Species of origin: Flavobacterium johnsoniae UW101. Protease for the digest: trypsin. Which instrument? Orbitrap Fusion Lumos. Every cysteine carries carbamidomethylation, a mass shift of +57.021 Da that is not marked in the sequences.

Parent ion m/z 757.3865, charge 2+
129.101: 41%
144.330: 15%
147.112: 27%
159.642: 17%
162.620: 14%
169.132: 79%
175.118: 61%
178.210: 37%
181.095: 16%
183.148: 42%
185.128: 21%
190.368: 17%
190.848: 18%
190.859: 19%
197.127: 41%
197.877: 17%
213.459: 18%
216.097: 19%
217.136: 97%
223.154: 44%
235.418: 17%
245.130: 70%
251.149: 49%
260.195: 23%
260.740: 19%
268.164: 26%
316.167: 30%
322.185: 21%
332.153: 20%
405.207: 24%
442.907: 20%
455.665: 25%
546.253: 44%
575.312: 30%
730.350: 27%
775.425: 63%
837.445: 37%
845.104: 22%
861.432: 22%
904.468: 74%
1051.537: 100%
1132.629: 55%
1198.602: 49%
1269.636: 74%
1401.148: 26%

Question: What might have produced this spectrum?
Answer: IMAFFESLGLTER - 0.99

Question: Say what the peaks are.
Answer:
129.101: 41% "?"
144.330: 15% "?"
147.112: 27% "?"
159.642: 17% "?"
162.620: 14% "?"
169.132: 79% "?"
175.118: 61% "y1"
178.210: 37% "?"
181.095: 16% "?"
183.148: 42% "?"
185.128: 21% "?"
190.368: 17% "?"
190.848: 18% "?"
190.859: 19% "?"
197.127: 41% "?"
197.877: 17% "?"
213.459: 18% "?"
216.097: 19% "?"
217.136: 97% "a2"
223.154: 44% "?"
235.418: 17% "?"
245.130: 70% "b2"
251.149: 49% "?"
260.195: 23% "?"
260.740: 19% "?"
268.164: 26% "?"
316.167: 30% "b3"
322.185: 21% "?"
332.153: 20% "?"
405.207: 24% "y3"
442.907: 20% "?"
455.665: 25% "?"
546.253: 44% "?"
575.312: 30% "y5"
730.350: 27% "?"
775.425: 63% "y7"
837.445: 37% "?"
845.104: 22% "?"
861.432: 22% "?"
904.468: 74% "y8"
1051.537: 100% "y9"
1132.629: 55% "?"
1198.602: 49% "y10"
1269.636: 74% "y11"
1401.148: 26% "?"